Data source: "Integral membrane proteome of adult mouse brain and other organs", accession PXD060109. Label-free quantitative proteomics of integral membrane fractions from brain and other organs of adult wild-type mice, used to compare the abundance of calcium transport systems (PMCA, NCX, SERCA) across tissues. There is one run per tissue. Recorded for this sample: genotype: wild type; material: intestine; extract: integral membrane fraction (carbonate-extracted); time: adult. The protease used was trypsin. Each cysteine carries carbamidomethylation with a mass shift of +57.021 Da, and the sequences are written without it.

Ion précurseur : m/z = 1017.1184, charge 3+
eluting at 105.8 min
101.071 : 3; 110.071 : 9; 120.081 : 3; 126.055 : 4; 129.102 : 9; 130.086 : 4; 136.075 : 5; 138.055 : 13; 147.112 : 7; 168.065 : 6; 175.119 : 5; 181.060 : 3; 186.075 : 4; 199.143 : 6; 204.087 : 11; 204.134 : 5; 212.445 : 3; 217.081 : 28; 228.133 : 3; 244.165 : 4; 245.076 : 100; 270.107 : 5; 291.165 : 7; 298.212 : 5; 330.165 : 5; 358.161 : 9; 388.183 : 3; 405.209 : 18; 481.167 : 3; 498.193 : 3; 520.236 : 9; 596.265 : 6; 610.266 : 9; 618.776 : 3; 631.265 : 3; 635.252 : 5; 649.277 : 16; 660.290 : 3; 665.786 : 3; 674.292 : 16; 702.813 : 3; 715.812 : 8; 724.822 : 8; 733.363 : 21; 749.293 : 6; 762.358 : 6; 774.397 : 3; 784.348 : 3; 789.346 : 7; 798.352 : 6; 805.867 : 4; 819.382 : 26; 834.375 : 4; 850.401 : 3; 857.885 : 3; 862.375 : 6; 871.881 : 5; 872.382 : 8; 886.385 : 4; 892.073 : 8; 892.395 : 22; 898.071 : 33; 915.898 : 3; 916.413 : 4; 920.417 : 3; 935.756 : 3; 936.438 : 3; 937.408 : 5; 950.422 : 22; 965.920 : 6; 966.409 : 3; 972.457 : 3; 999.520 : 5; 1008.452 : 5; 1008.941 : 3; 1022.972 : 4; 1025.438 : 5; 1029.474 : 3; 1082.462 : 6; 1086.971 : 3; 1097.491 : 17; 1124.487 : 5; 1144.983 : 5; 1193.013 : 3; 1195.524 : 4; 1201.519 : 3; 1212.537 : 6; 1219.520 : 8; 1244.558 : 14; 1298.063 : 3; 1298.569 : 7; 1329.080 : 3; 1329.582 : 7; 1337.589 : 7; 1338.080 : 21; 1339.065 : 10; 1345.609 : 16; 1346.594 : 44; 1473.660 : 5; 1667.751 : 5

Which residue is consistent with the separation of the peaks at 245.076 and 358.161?
Delta = 113.085; match: leucine or isoleucine (L/I) (residue mass 113.084).

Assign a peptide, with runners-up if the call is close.
DEIPGDNNHNLYGHQTFFMGIEDNSGK - confident

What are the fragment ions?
{"Q immonium": 101.071, "H immonium": 110.071, "F immonium": 120.081, "y(1)-H2O": 129.102, "y(1)-NH3": 130.086, "Y immonium": 136.075, "y(1)": 147.112, "y(2)": 204.134, "a(2)": 217.081, "internal-NL": 228.133, "b(2)": 245.076, "internal-PGD": 270.107, "y(3)": 291.165, "a(3)": 330.165, "b(3)": 358.161, "y(4)-NH3": 388.183, "y(4)": 405.209, "internal-PGDNN": 498.193, "y(5)": 520.236, "b(11)++": 610.266, "y(6)-H2O": 631.265, "internal-PGDNNH": 635.252, "y(6)": 649.277, "y(7)": 762.358, "y(14)++": 805.867, "y(8)": 819.382, "y(15)++": 834.375, "y(16)++": 915.898, "y(25)+++": 935.756, "y(9)": 950.422, "y(17)++": 972.457, "y(18)++": 1029.474, "y(10)": 1097.491, "b(11)-H2O": 1201.519, "b(11)": 1219.520, "y(11)": 1244.558, "y(23)++": 1298.063, "y(23)++ iso1": 1298.569, "y(24)-H2O++": 1337.589, "y(24)-NH3++": 1338.080, "y(12)": 1345.609, "y(24)++": 1346.594, "y(13)": 1473.660, "y(15)": 1667.751}